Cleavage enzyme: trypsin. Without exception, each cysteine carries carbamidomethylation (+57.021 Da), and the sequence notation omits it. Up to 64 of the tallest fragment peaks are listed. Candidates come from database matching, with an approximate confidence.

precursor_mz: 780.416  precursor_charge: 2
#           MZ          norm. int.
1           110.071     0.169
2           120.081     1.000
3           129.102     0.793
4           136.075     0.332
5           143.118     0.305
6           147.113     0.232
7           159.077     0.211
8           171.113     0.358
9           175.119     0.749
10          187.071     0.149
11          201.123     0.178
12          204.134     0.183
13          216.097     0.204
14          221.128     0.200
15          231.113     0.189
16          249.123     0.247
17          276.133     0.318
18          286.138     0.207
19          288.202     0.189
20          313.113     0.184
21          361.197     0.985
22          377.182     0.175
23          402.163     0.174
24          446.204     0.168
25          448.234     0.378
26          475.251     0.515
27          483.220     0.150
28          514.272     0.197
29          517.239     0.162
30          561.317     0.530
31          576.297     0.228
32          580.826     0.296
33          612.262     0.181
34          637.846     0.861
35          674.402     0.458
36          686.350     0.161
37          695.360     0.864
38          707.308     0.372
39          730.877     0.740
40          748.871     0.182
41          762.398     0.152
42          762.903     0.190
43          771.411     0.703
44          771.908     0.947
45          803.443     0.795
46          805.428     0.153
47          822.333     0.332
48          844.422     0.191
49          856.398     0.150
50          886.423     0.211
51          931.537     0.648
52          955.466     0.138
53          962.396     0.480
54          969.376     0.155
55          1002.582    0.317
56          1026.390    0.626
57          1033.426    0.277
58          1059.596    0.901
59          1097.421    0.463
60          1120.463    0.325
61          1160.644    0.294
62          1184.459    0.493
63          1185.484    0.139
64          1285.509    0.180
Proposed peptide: VADNTGAKEILCIR
Probability correct: 99%
PTMs: only the fixed ones
Chemical formula: C65H114N20O22S
Bond coverage: 13 of 13
Observed mass: 1558.817 Da
Stretches of unproven order: none
Interpreted peaks: 143.118 is a(2) | 159.077 is internal-TG | 171.113 is b(2) | 175.119 is y(1) | 187.071 is internal-AD | 216.097 is internal-NT | 286.138 is b(3) | 288.202 is y(2) | 402.163 is internal-ADNT | 448.234 is y(3) | 483.220 is b(5)-H2O | 561.317 is y(4) | 580.826 is y(10)^2+ | 612.262 is b(7)-NH3 | 637.846 is y(11)^2+ | 674.402 is y(5) | 686.350 is y(12)-H2O^2+ | 695.360 is y(12)^2+ | 730.877 is y(13)^2+ | 771.411 is precursor-H2O^2+ | 771.908 is precursor-H2O^2+ isotope | 803.443 is y(6) | 886.423 is b(9) | 931.537 is y(7) | 1002.582 is y(8) | 1059.596 is y(9) | 1160.644 is y(10)
Another precursor seems to contribute: GAFTSAGM(ox)DGSSDWR (2+), giving 276.133 is b(3) | 361.197 is y(2) | 377.182 is b(4) | 707.308 is y(6) | 822.333 is y(7) | 969.376 is y(8) | 1026.390 is y(9) | 1184.459 is y(11) | 1285.509 is y(12)